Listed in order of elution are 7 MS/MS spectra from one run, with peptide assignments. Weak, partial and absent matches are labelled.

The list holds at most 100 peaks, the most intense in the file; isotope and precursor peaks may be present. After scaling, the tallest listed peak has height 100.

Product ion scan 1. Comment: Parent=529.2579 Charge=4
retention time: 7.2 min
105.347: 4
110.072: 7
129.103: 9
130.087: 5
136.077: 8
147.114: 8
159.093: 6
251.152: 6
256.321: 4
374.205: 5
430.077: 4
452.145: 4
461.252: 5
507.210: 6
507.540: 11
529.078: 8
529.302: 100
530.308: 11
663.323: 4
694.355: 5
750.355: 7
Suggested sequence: LHSHDHKPPVSESSDWQK
Confidence in the match: 0.90
PTMs: none; Observed mass: 2113.002 Da
Marked peaks:
  110.072 imm H
  129.103 y1-H2O
  130.087 y1-NH3
  147.114 y1
  159.093 imm W
  251.152 b2
  461.252 y3
  663.323 y5
  694.355 y12^2
  750.355 y6

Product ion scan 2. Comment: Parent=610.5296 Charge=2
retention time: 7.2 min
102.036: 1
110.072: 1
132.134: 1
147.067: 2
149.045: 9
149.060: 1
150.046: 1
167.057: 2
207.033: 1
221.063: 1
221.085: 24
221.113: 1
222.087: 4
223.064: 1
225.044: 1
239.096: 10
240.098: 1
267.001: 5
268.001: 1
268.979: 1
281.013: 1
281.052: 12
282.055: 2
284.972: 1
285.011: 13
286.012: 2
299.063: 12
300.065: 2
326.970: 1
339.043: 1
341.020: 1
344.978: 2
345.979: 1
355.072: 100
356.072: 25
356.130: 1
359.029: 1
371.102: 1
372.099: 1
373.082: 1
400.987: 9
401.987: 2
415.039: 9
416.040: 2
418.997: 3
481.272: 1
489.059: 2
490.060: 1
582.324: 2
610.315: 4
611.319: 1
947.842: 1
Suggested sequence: no reliable match
Observed mass: 1219.045 Da

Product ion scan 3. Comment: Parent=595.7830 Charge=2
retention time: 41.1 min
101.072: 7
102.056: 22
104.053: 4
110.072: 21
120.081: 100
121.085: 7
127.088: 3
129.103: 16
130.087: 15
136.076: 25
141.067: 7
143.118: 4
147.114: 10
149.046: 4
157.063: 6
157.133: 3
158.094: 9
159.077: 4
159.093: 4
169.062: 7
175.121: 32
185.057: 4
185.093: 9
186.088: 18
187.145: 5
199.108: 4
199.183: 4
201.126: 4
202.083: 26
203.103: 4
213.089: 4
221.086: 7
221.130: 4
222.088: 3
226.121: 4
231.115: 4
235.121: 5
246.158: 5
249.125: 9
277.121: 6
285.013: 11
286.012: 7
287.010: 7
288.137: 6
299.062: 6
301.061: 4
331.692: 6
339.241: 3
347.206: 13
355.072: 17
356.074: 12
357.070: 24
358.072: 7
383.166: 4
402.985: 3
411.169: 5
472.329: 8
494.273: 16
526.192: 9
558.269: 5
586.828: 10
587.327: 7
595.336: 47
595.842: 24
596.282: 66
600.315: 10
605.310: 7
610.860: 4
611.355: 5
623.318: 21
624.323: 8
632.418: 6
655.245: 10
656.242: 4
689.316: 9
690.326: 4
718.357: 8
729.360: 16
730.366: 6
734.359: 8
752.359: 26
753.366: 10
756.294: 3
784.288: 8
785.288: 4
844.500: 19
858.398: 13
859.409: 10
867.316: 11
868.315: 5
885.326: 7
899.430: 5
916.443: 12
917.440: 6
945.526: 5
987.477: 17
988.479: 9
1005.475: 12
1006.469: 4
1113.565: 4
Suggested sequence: ANFEEYYVR
Confidence in the match: 0.80
Observed mass: 1189.551 Da
Marked peaks:
  102.056 imm E
  120.081 imm F
  121.085 imm F+i
  136.076 imm Y
  158.094 a2
  169.062 b2-NH3
  175.121 y1
  186.088 b2
  600.315 y4
  729.360 y5
  730.366 y5+i
  858.398 y6
  859.409 y6+i
  987.477 y7-H2O
  988.479 y7-H2O+i
  1005.475 y7

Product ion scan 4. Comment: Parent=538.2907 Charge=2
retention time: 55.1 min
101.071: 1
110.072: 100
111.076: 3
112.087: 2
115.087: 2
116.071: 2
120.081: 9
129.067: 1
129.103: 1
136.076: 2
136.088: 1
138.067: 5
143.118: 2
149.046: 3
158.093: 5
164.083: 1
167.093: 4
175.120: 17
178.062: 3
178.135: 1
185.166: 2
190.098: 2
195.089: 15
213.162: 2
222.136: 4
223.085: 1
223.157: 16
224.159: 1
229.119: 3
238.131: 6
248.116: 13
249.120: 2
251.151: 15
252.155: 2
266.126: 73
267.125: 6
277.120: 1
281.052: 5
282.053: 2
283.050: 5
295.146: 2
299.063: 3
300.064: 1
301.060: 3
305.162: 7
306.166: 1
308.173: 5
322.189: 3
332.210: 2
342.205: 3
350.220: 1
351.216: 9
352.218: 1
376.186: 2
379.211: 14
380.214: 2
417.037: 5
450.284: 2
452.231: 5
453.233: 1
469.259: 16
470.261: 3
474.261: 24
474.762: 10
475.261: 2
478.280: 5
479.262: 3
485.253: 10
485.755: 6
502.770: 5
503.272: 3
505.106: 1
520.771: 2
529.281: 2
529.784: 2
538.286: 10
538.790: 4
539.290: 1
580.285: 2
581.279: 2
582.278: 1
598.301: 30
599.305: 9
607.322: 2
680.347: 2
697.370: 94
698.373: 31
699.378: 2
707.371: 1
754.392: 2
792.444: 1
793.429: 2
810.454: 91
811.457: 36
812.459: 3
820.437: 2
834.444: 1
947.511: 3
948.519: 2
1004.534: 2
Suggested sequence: unknown
Observed mass: 1074.567 Da

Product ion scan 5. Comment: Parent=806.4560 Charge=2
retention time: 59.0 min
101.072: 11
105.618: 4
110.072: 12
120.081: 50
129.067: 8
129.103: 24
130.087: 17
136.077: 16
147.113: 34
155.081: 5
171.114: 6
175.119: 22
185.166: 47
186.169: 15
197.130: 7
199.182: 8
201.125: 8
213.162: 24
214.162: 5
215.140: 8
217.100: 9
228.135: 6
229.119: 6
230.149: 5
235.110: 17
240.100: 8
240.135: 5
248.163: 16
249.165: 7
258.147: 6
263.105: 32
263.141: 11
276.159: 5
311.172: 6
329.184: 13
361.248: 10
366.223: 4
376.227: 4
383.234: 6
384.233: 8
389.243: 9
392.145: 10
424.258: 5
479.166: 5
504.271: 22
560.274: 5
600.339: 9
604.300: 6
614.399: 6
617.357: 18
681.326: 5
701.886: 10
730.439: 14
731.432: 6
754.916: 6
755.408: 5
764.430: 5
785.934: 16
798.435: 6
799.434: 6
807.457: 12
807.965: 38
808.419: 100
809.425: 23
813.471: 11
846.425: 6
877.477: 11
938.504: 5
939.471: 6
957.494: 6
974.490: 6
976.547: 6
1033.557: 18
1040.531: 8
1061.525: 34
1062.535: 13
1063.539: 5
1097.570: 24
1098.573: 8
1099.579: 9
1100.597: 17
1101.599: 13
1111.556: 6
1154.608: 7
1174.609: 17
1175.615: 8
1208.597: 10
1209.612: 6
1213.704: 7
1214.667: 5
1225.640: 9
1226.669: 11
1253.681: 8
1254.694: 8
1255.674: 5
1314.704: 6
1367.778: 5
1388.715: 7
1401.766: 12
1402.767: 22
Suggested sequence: IVGELM[+15.9949]QPGGVRALR
Confidence in the match: 0.50
Observed mass: 1610.897 Da
Marked peaks:
  101.072 imm Q
  175.119 y1
  185.166 a2
  186.169 a2+i
  213.162 b2
  614.399 y5
  877.477 b9-CH4SO
  1097.570 b11
  1098.573 b11+i
  1099.579 b11+2i
  1100.597 y10
  1101.599 y10+i
  1213.704 y11
  1253.681 b12
  1254.694 b12+i

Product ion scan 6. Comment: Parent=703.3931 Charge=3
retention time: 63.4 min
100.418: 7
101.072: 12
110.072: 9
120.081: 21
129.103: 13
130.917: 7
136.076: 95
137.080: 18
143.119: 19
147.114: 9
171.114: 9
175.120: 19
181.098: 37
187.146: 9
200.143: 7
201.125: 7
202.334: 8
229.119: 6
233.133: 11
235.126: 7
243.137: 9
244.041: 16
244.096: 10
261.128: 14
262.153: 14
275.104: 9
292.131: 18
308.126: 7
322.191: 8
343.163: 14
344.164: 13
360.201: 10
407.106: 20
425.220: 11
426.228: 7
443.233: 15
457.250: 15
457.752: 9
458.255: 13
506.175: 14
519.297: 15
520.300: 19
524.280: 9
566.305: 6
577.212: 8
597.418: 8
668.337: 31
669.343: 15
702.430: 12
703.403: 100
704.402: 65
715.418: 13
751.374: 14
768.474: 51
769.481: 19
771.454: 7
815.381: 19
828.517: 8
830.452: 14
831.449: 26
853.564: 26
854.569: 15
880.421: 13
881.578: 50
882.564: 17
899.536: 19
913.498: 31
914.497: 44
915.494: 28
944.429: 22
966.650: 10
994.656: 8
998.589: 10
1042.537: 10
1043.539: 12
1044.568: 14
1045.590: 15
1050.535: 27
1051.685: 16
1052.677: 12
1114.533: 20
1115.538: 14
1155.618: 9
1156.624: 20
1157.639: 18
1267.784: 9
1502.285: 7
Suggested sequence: RLTIIGGGIIGLEM[+15.9949]GSVYSR
Confidence in the match: 0.99
PTMs: oxidation on M14; Observed mass: 2107.157 Da
Marked peaks:
  136.076 imm Y
  137.080 imm Y+i
  175.120 y1
  262.153 y2
  425.220 y3
  524.280 y4
  597.418 b5
  668.337 y6
  669.343 y6+i
  768.474 b8
  769.481 b8+i
  815.381 y7
  880.421 y8-CH4SO
  881.578 b9
  944.429 y8
  966.650 a10
  994.656 b10
  1050.535 y10-CH4SO
  1051.685 b11
  1114.533 y10
  1115.538 y10+i

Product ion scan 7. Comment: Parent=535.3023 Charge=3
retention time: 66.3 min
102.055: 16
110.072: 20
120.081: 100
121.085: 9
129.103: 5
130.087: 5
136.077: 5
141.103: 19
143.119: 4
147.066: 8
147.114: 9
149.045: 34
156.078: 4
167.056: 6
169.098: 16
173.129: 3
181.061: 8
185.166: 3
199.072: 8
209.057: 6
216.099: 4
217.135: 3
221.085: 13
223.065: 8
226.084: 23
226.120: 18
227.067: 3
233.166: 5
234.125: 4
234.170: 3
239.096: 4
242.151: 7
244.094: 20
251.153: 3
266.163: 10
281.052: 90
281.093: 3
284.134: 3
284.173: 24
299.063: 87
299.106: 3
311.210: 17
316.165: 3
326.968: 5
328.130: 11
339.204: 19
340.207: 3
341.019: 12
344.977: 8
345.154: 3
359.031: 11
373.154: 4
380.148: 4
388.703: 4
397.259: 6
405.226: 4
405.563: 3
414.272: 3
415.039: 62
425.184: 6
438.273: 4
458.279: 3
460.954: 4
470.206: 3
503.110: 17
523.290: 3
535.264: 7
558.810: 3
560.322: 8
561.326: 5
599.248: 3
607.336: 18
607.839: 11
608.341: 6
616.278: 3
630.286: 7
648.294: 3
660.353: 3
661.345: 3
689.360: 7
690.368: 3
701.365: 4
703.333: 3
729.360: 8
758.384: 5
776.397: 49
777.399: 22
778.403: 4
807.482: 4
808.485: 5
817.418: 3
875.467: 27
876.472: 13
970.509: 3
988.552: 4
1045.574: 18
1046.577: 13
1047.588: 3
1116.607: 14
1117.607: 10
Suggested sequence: STRASSVSPPPVYKK
Confidence in the match: 0.55
Observed mass: 1602.885 Da
Marked peaks:
  129.103 y1-H2O
  130.087 y1-NH3
  136.077 imm Y
  147.114 y1
  388.703 b8^2
  438.273 y3
  458.279 y8^2
  689.360 b7
  690.368 b7+i
  758.384 b8-H2O
  776.397 b8
  777.399 b8+i
  778.403 b8+2i
  970.509 b10

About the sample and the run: Sampled organism(s): Saccharomyces cerevisiae. Experimental condition: material: mitochondria; genotype: fmp40 deletion; method: Orbitrap Exploris 480, DDA positive mode. Proteins were subjected to digestion with trypsin. The data were collected using HCD fragmentation.